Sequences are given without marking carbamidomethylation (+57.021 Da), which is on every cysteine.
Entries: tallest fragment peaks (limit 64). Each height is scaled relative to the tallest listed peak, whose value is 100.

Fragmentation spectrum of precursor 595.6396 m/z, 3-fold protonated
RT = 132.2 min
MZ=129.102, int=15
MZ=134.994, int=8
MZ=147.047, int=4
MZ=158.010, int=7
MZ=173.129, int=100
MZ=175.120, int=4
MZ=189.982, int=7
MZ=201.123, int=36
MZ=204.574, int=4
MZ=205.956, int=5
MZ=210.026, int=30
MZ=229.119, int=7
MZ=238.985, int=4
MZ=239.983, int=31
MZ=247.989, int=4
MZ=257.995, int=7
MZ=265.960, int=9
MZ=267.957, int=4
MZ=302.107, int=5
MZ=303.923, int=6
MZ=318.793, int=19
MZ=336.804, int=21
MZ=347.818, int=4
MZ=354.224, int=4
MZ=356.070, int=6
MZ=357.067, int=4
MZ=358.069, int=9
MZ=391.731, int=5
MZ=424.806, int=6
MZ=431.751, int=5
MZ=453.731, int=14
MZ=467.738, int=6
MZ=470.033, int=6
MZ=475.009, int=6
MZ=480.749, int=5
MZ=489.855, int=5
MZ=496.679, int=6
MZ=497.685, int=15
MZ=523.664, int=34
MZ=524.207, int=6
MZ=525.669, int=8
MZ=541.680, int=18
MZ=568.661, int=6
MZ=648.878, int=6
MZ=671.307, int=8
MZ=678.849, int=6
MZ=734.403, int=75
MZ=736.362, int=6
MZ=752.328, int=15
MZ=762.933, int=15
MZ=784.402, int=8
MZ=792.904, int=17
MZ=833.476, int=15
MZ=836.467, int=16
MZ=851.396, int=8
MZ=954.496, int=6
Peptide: TVLDVDDGHVPLFAMR
Certainty: probable, 90%
PTMs: none
Monoisotopic mass: 1783.8927 Da
Mass error: +2.4 ppm
Intensity explained: 37%
Bond coverage: 6 of 15
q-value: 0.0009
Measured neutral mass: 1783.897 Da
Ions assigned: a(2) 173.129 | y(6) 734.403 | b(2) 201.123 | y(14)^2 792.904 | y(7) 833.476 | y(14)-NH3^2 784.402 | y(13)^2 736.362 | y(12)^2 678.849 | y(1) 175.120

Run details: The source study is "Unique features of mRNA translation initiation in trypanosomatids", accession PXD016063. The study covers Leishmania tarentolae and Trypanosoma cruzi strain CL Brener. Digestion of the proteins employed trypsin. What were the spectra measured on? Q Exactive.